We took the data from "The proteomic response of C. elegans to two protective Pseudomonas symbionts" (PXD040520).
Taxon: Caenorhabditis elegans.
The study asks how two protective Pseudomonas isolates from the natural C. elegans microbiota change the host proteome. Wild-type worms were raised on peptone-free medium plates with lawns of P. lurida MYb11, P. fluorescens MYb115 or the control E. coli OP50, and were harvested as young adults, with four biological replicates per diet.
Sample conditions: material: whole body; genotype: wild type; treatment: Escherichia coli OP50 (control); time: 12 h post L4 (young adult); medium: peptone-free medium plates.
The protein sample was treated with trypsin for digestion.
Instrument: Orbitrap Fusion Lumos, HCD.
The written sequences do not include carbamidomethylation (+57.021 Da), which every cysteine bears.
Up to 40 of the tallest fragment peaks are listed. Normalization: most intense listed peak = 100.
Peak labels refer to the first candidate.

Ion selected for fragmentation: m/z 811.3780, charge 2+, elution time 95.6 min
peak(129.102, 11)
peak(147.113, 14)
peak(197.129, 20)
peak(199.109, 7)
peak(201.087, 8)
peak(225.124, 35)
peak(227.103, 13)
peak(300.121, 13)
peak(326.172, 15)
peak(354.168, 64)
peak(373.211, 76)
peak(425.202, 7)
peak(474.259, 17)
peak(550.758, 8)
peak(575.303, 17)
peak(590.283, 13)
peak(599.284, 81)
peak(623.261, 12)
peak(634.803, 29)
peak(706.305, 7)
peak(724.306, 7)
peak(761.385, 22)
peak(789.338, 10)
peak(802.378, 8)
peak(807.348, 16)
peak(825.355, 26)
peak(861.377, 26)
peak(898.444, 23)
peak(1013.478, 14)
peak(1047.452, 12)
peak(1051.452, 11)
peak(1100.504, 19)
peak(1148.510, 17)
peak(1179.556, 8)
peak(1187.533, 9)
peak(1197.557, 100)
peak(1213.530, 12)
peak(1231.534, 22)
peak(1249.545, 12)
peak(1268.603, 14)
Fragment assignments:
147.113,y1 +K
373.211,y3 +PE
474.259,y4 +T
575.303,y5 +T
761.385,y6 +W
898.444,y7 +H
1013.478,y8 +D
1100.504,y9 +S
550.758,y9++
1197.557,y10 +P
599.284,y10++
1268.603,y11 +A
634.803,y11++
225.124,b2 +[Gln->pyro-Glu]-QL
354.168,b3 +E
425.202,b4 +A
861.377,b8
1047.452,b9 +W
1148.510,b10 +T
1249.545,b11 +T
129.102,y1-H2O
1179.556,y10-H2O
590.283,y10-H2O++
706.305,b7-H2O
1231.534,b11-H2O
197.129,a2
326.172,a3
802.378,precursor-H2O++
199.109,TP internal
201.087,EA internal
227.103,PE internal
300.121,PSD internal
623.261,PSDHW internal
724.306,PSDHWT internal
Leading candidate: [Gln->pyro-Glu]-QLEAPSDHWTTPEK
Probability: 0.99
Other candidates: none in contention
Mods: cyclisation to pyroglutamate on the N-terminus; Molecular formula: C72H104N18O25; Monoisotopic mass: 1620.7420 Da; Precursor mass error: -0.3 ppm; Backbone bonds with an ion: 11 of 13; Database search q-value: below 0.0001; Species: Caenorhabditis elegans; Order not shown by the fragments: Q1-L2, P12-E13